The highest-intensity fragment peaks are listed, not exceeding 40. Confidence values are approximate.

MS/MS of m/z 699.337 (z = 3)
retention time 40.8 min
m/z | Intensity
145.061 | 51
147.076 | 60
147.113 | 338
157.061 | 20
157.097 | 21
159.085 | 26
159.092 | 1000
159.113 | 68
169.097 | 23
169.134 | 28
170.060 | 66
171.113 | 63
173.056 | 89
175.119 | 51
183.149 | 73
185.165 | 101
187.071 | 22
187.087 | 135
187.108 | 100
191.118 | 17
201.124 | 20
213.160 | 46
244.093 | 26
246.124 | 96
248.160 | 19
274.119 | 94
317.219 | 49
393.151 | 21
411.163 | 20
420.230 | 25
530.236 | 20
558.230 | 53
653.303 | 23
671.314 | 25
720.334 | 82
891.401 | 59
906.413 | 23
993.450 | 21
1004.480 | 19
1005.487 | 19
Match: EGSHFIYGIVSWGDQCGLK 0.99
Modifications: none | Formula: C95H138N24O28S | Calculated mass: 2094.9833 Da | Explained intensity: 83% | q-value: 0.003 | Precursor neutral mass: 2094.989 Da
Fragment assignments:
145.061 int(GS)
147.113 y1
159.092 immonium W
159.113 y3^2
169.097 int(VS-H2O)
171.113 int(GI)
173.056 int(GD)
185.165 int(IV-CO)
187.071 b2
187.108 int(VS)
213.160 int(IV)
244.093 int(DQ)
246.124 int(SW-CO)
274.119 int(SW)
317.219 y3
393.151 b4-H2O
411.163 b4
420.230 y4
530.236 a5
558.230 b5
653.303 b6-H2O
671.314 b6
720.334 y7
891.401 b8
906.413 y8
993.450 y9
1004.480 b9
1005.487 b9 iso1

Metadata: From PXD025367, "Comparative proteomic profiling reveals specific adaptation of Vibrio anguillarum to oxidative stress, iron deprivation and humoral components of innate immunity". Sample details: organism: Vibrio anguillarum. The protease used was trypsin. Setup: Q Exactive, HCD.